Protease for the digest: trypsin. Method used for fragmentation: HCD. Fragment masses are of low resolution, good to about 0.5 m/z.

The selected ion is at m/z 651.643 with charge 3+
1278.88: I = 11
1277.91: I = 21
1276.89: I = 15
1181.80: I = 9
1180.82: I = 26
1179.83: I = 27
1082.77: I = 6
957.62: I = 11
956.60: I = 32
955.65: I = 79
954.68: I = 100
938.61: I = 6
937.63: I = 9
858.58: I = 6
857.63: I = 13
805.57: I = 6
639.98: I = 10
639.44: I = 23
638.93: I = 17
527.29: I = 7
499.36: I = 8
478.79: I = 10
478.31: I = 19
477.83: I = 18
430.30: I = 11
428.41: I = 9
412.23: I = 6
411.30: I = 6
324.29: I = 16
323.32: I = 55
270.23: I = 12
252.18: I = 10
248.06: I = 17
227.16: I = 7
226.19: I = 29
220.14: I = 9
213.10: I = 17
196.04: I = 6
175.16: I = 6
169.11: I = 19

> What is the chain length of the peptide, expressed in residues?
Length: 18 residues.

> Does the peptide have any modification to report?
Yes, the peptide carries carbamidomethylation on C2, carbamidomethylation on C6 and carbamidomethylation on C13.

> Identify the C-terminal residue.
Arginine, i.e. R.

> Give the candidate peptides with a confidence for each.
SC[Carbamidomethyl]PATC[Carbamidomethyl]PPKPPTC[Carbamidomethyl]APGVR
Conf.: 99%

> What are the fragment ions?
954.68 is y9, 1179.83 is y11, 477.83 is y9++, 638.93 is y12++ or b12-H2O++, 1276.89 is y12, 857.63 is y8, 428.41 is y4, 937.63 is y9-NH3, 220.14 is a2, 175.16 is y1, 938.61 is y9-NH3 isotope, 858.58 is y8 isotope, 411.30 is y4-NH3, 1082.77 is y10

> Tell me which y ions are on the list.
y1, y4, y8, y9, y10, y11 and y12.